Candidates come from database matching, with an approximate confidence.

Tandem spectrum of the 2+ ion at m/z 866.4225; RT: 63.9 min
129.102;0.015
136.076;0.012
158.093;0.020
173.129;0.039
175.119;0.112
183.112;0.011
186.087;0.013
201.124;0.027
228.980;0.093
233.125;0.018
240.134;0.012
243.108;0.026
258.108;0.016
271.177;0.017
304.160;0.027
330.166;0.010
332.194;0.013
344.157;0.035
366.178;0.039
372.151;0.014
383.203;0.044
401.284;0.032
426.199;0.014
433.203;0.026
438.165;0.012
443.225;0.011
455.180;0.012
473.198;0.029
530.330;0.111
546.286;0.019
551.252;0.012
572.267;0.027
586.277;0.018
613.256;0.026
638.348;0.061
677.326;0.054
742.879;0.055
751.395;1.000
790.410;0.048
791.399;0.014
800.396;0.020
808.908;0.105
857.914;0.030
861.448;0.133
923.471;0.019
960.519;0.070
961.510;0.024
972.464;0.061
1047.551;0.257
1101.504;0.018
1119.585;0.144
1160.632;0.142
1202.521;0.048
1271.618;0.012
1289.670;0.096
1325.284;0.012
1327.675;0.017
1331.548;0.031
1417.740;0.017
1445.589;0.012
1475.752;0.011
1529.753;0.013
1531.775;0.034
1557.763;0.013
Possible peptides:
#1 DDPERPVFMDELLR (99%)
Monoisotopic mass: 1730.8298 Da; Cleavages seen: 8 of 13; Order taken from the database: P3-E4, P6-V7, F8-D10
Fragment matches:
| m/z | ion |
|---|---|
| 751.395 | y12^2+ |
| 1119.585 | y9 |
| 175.119 | y1 |
| 530.330 | y4 |
| 808.908 | y13^2+ |
| 638.348 | y10^2+ |
| 742.879 | y12-NH3^2+ |
| 1202.521 | b10 |
| 383.203 | internal-PER |
| 401.284 | y3 |
| 1331.548 | b11 |
| 857.914 | p-NH3^2+ |
| 613.256 | b5 |
| 158.093 | y1-NH3 |
| 800.396 | y13-NH3^2+ |
| 923.471 | y7 |
| 271.177 | y2-NH3 |
Likely interfering peptide: VTGGQEISVAIMLEER (2+, m/z 866.45): b2 201.124, y2 304.160, y3 433.203, b5 443.225, y4 546.286, b6 572.267, y5 677.326, y6 790.410, y7 861.448, y8 960.519, y9 1047.551, y10 1160.632, y11 1289.670, y12 1417.740, y14 1531.775

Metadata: The protein sample was treated with trypsin for digestion. The peptide ions were fragmented by HCD; the mass spectrometer was Orbitrap Exploris 480.